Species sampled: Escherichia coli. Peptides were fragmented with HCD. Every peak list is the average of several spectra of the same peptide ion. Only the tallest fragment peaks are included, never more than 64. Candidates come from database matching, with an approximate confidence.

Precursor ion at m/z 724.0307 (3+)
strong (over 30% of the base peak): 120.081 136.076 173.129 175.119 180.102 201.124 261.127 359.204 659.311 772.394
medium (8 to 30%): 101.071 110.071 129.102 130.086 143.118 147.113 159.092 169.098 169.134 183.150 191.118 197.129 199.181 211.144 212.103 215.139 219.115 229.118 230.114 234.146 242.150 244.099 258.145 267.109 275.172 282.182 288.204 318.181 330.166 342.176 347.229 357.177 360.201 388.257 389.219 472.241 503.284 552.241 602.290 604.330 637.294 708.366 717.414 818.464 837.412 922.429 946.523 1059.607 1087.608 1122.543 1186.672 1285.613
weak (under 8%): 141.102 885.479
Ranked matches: {"TVEAAVHELGDYLIGQDPSR": "near certain"}
Modifications: none | Elemental formula: C94H148N26O33 | Calculated mass: 2169.0702 Da | Protein match: D-galactonate dehydratase (dgoD, Q6BF17) | Organism: Escherichia coli | Stretches of unproven order: T1-V2, V6-H7, L9-D11, Q16-D17, P18-S19
Ions assigned:
175.119 → y1
359.204 → y3
602.290 → y5
659.311 → y6
772.394 → y7
885.479 → y8
201.124 → b2
330.166 → b3
472.241 → b5
708.366 → b7
837.412 → b8
1122.543 → b11
1285.613 → b12
342.176 → y3-NH3
173.129 → a2
229.118 → int(VE)
242.150 → int(AAV)
267.109 → int(HE)
101.071 → imm(Q)
110.071 → imm(H)
136.076 → imm(Y)